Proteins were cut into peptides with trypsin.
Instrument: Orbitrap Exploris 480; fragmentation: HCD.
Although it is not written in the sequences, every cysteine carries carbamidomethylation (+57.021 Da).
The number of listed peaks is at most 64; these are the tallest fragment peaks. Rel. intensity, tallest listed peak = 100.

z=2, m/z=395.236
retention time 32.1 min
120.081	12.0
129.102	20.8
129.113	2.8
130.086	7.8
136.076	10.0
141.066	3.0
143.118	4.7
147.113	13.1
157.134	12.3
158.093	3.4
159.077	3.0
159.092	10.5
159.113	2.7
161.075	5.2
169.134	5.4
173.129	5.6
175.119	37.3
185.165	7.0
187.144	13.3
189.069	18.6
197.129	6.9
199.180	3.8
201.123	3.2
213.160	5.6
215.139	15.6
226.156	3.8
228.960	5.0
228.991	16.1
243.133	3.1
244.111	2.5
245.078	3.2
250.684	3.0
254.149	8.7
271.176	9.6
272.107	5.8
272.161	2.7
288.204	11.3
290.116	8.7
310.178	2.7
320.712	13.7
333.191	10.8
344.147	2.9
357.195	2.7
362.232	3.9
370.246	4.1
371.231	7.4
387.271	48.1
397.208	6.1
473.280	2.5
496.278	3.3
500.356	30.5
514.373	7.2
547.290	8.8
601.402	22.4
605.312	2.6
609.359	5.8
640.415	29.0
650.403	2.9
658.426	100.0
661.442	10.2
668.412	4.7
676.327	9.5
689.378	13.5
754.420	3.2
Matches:
  MGTIVIR [confident, 99%]
PTMs: none
Elemental formula: C34H64N10O9S
Share of listed intensity explained: 63%
Cleavages seen: 6 of 6
Precursor neutral mass: 788.457 Da
Ion assignments: y6 = 658.426; y3 = 387.271; y1 = 175.119; y4 = 500.356; y6-H2O = 640.415; y5 = 601.402; b2 = 189.069; internal-TI = 215.139; y6-H2O++ = 320.712; internal-TI-CO = 187.144; y2 = 288.204; y2-NH3 = 271.176; internal-GTI-H2O = 254.149; b3 = 290.116; internal-GTIV = 371.231; internal-IV-CO = 185.165; internal-TI-H2O = 197.129; b3-H2O = 272.107; internal-IV = 213.160; a2 = 161.075; y3-NH3 = 370.246; y1-NH3 = 158.093; y4++ = 250.684; internal-GT = 159.077; internal-GT-H2O = 141.066; Imm-R = 129.113; internal-GTI = 272.161